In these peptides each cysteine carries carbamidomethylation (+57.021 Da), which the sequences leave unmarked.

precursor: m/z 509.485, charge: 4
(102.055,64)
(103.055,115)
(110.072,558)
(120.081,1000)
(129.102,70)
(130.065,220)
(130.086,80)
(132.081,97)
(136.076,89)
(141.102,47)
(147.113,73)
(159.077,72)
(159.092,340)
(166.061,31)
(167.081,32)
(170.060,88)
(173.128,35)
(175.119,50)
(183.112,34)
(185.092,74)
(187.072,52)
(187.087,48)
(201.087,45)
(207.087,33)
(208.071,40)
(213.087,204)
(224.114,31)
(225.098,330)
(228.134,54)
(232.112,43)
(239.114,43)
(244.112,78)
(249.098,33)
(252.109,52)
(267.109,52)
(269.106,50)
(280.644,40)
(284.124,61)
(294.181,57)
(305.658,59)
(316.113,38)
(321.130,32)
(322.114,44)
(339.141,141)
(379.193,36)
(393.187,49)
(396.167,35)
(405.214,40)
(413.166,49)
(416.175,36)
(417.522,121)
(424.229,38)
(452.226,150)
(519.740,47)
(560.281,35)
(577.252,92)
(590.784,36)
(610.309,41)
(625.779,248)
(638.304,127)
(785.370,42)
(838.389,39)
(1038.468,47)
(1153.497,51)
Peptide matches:
1. SHNLWFPDAEFMHEFK (prob. 99%)
PTMs: none
Calculated mass: 2033.9094 Da
Cleavages seen: 11 of 15
Protein: Complex I-49kD (Bm1_25145, A0A0K0JGT8)
Organism: Brugia malayi
Observed mass: 2033.911 Da
Peptide ends: one end was not made by the enzyme
Order not shown by the fragments: S1-H2, A9-E10, F11-M12, H13-E14
Peak labels: 102.06 = E immonium, 110.07 = H immonium, 120.08 = F immonium, 129.10 = y1-18, 130.09 = y1-17, 147.11 = y1, 159.08 = int(DA-28), 159.09 = W immonium, 185.09 = int(PD-28), 187.07 = int(DA), 201.09 = int(AE), 207.09 = b2-18, 213.09 = int(PD), 224.11 = int(HN-28), 225.10 = b2, 228.13 = int(NL), 239.11 = int(HE-28), 249.10 = int(HE-18), 252.11 = int(HN), 267.11 = int(HE), 269.11 = int(MH), 280.64 = y4^2+, 284.12 = int(PDA), 294.18 = y2, 316.11 = int(DAE), 321.13 = b3-18, 322.11 = b3-17, 339.14 = b3, 393.19 = b6^2+, 405.21 = y3-18, 413.17 = int(PDAE), 416.18 = int(FMH), 417.52 = y10^3+, 424.23 = a4, 452.23 = b4, 519.74 = y8^2+, 560.28 = y4, 577.25 = y9^2+, 610.31 = a5, 625.78 = y10^2+, 638.30 = b5, 785.37 = b6, 838.39 = y6, 1038.47 = y8, 1153.50 = y9

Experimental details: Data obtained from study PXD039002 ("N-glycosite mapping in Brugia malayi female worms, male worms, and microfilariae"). Biological source: Brugia malayi. Sample conditions: material: microfilariae; time: microfilariae; treatment: PNGase F deglycosylation in 18O water; extract: total tryptic peptides (no enrichment). Proteins were subjected to digestion with trypsin. MS instrument: Q Exactive | fragmentation: HCD.